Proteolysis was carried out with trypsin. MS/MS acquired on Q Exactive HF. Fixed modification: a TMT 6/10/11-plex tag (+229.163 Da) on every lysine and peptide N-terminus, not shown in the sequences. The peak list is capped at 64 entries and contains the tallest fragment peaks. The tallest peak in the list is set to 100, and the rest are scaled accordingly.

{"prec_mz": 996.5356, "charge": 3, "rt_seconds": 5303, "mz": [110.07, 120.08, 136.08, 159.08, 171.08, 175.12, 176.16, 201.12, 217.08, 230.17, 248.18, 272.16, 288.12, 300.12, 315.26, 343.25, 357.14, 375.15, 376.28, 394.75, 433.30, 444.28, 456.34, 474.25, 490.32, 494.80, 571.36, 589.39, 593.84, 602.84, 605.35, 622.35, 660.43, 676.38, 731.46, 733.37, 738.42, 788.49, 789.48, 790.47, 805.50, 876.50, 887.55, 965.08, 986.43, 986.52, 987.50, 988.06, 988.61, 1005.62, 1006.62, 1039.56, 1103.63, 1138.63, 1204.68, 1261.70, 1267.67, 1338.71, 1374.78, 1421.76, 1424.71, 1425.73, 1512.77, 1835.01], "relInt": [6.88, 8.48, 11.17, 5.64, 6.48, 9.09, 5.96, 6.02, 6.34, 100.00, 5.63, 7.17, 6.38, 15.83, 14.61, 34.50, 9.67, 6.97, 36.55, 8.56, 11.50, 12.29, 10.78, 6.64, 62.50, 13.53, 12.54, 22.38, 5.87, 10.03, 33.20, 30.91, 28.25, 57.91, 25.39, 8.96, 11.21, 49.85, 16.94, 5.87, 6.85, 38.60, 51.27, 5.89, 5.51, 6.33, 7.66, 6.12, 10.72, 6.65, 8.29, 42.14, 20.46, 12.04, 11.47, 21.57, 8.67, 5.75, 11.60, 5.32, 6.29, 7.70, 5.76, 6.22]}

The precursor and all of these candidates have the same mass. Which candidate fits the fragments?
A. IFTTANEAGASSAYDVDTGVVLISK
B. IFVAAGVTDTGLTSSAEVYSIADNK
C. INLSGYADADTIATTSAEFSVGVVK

B, sequence IFVAAGVTDTGLTSSAEVYSIADNK. Matching b and y ions: 4 for A, 22 for B and 2 for C.

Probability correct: 0.99
Fragment ions:
120.08 immonium F
136.08 immonium Y
159.08 int. TG
201.12 int. VT
217.08 int. TD
230.17 whole tag
272.16 int. TGL
288.12 int. SAE
315.26 a1
343.25 b1
375.15 int. TDTG
376.28 y1
490.32 b2
589.39 b3
605.35 y3
660.43 b4
676.38 y4
731.46 b5
788.49 b6
876.50 y6
887.55 b7
988.61 b8
1039.56 y7
1103.63 b9
1138.63 y8
1204.68 b10
1261.70 b11
1267.67 y9
1338.71 y10
1374.78 b12
1425.73 y11
1512.77 y12
Likely co-fragmented peptide: LLDNWDSLGTTLGK (2+, m/z 996.06): y2 433.30, b2 456.34, b3 571.36, y6 805.50, b6 986.52, y8 1005.62